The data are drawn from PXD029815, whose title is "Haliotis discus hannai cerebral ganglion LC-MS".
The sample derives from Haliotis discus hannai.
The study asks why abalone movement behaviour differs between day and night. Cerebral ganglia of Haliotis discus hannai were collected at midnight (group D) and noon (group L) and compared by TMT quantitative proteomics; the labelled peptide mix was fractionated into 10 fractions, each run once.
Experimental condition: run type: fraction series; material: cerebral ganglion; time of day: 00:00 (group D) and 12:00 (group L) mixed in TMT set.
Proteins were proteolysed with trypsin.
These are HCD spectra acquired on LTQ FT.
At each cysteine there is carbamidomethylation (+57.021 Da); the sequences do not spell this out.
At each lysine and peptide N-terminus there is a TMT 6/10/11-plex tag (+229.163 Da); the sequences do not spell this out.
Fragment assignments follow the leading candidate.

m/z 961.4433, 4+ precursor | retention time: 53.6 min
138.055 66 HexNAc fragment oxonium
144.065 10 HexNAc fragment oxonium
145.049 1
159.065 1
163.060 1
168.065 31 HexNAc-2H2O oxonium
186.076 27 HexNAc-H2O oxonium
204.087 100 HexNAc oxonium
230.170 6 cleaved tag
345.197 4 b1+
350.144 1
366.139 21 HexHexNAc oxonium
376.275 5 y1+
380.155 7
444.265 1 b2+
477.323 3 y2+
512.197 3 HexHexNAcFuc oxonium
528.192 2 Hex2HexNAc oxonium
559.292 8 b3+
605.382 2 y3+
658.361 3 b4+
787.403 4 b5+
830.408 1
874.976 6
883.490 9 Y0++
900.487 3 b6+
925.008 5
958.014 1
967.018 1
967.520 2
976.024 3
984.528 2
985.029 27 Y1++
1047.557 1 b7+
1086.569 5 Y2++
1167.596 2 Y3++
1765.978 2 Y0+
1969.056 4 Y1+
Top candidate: DVDVELFNQTK with an N-glycan of about 2077 Da, composition not settled
Probability correct: 0.90